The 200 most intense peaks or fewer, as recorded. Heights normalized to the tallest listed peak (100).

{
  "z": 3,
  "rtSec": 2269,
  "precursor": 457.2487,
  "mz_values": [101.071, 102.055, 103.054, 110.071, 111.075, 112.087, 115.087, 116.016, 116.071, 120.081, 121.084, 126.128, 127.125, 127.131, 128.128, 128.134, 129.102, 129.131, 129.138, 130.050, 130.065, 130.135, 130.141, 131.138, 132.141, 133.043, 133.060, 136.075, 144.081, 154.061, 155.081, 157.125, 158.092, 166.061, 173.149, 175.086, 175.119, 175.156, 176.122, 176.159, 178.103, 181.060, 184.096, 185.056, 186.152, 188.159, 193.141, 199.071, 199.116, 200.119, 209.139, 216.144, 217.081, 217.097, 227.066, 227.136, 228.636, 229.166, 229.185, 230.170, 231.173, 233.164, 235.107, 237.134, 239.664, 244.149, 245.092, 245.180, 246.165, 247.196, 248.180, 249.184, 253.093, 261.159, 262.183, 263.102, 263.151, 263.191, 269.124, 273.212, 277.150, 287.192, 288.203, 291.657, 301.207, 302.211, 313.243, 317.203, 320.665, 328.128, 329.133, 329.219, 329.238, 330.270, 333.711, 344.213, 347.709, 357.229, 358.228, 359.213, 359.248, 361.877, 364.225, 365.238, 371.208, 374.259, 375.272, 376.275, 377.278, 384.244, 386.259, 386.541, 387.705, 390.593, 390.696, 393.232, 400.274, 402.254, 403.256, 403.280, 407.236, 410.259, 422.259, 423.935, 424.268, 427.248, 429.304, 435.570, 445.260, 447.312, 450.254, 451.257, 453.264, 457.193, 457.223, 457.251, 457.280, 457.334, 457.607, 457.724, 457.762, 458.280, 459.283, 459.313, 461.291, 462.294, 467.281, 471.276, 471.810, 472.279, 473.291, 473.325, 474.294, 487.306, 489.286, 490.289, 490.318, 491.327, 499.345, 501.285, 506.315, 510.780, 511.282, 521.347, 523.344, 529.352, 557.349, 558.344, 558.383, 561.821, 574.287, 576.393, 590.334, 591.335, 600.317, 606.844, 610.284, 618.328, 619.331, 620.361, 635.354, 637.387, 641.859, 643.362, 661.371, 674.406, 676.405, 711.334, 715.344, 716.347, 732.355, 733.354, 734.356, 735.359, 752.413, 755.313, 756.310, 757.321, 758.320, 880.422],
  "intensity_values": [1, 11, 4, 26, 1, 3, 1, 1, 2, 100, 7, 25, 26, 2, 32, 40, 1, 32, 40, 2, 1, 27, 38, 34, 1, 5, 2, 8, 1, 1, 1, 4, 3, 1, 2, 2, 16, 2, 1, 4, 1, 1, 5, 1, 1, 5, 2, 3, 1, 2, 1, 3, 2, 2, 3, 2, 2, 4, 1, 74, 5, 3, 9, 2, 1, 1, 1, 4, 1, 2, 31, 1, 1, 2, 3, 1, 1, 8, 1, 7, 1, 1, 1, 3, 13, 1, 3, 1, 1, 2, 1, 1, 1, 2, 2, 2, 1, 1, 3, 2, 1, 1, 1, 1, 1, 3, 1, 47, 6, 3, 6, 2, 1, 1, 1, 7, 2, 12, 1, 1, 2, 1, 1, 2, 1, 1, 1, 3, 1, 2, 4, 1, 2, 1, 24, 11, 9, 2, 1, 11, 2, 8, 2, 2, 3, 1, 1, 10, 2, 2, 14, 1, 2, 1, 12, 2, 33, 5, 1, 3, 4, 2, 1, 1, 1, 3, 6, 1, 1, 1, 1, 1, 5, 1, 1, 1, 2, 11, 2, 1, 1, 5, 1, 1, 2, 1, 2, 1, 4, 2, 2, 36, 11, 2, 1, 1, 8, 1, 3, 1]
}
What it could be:
  [TMT6plex]-ATSEDFNK[TMT6plex] (confident, 99%)
Modifications: a TMT 6/10/11-plex tag on the N-terminus and a TMT 6/10/11-plex tag on K8; Elemental formula: C54[13C]8H98N12[15N]2O20; Precursor mass error: -3.5 ppm; Cleavages seen: 7 of 7; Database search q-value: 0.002; Protein match: Engulfment and cell motility protein 1 (Elmo1, Q8BPU7); Protein positions: 472-479; Taxon: Mus musculus
Fragment annotation: imm. E (102.055), imm. F (120.081), imm. F 13C (121.084), reporter ion (126.128), reporter ion (127.125), reporter ion (127.131), reporter ion (128.128), reporter ion (128.134), reporter ion (129.131), reporter ion (129.138), reporter ion (130.135), reporter ion (130.141), reporter ion (131.138), reporter ion 13C (132.141), internal-SE-H2O (199.071), internal-SE (217.081), cleaved tag (230.170), cleaved tag 13C (231.173), internal-DF-CO (235.107), internal-DF (263.102), a1 (273.212), b1 (301.207), b1 13C (302.211), y1-NH3 (359.248), a2 (374.259), y1 (376.275), y1 13C (377.278), b2-H2O (384.244), b2 (402.254), b2 13C (403.256), parent+++ (457.251), a3 (461.291), a3 13C (462.294), b3-H2O (471.276), b3-H2O 13C (472.279), y2-NH3 (473.291), y2-NH3 13C (474.294), b3 (489.286), b3 13C (490.289), y2 (490.318), a4 (590.334), a4 13C (591.335), b4-H2O (600.317), b4 (618.328), b4 13C (619.331), y3-NH3 (620.361), y3 (637.387), b5-H2O (715.344), b5-H2O 13C (716.347), b5 (733.354), b5 13C (734.356), b5 13C2 (735.359), y4 (752.413), b6 (880.422)

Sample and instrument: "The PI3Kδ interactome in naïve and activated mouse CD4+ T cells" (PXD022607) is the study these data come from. The sample was prepared from Mus musculus. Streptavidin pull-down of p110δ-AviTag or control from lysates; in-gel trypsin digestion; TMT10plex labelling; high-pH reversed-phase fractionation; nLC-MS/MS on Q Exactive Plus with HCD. Recorded for this sample: material: CD4+ T cell blasts; extract: streptavidin affinity purification; mixed: p110δ-AviTag vs control pull-down, unstimulated vs TCR-stimulated. The digesting enzyme was trypsin. Which instrument and fragmentation? Q Exactive Plus and HCD.